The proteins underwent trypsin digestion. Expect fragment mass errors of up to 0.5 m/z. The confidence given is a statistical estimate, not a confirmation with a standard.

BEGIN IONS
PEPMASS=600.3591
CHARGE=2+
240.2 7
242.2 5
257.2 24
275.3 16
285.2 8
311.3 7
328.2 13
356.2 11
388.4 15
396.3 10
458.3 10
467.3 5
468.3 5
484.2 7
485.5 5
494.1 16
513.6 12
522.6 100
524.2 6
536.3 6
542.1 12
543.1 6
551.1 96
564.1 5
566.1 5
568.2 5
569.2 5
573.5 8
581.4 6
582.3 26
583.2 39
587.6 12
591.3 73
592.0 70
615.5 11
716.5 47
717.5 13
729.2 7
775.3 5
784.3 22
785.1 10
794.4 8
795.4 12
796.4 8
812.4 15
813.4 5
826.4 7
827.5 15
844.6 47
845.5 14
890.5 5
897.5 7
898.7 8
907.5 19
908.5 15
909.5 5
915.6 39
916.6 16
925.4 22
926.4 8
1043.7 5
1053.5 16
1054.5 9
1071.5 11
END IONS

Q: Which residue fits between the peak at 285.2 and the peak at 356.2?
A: For a gap of 71.0, the match is alanine (A), with residue mass 71.0.

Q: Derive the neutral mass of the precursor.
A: The expression (m/z − 1.00728) × 2 evaluates to 1198.704 Da.

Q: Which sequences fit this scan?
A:
  VGGAAQTNIIKK | 0.99

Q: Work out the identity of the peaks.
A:
257.2 → y2-H2O+ or a4+
275.3 → y2+
285.2 → b4+
328.2 → a5+
356.2 → b5+
388.4 → y3+
458.3 → y8++
467.3 → b6-NH3+
484.2 → b6+
494.1 → y9++
522.6 → y10++
551.1 → y11++
568.2 → b7-NH3+
591.3 → precursor-H2O++
615.5 → y5+
716.5 → y6+
717.5 → y6+ isotope
794.4 → b9-H2O+
795.4 → b9-NH3+
812.4 → b9+
813.4 → b9+ isotope
826.4 → y7-H2O+
827.5 → y7-NH3+
844.6 → y7+
845.5 → y7+ isotope
907.5 → b10-H2O+
915.6 → y8+
916.6 → y8+ isotope
925.4 → b10+
926.4 → b10+ isotope
1043.7 → y10+
1053.5 → b11+
1054.5 → b11+ isotope

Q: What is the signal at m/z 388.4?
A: Assignment for m/z 388.4: y3+, i.e. the last 3 residues (IKK), charge 1+.

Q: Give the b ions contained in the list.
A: b4, b5, b6, b9, b10 and b11.

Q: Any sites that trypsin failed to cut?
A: 1 missed, following K11.

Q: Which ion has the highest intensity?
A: m/z 522.6 = y10++; the last 10 residues (GAAQTNIIKK), charge 2+.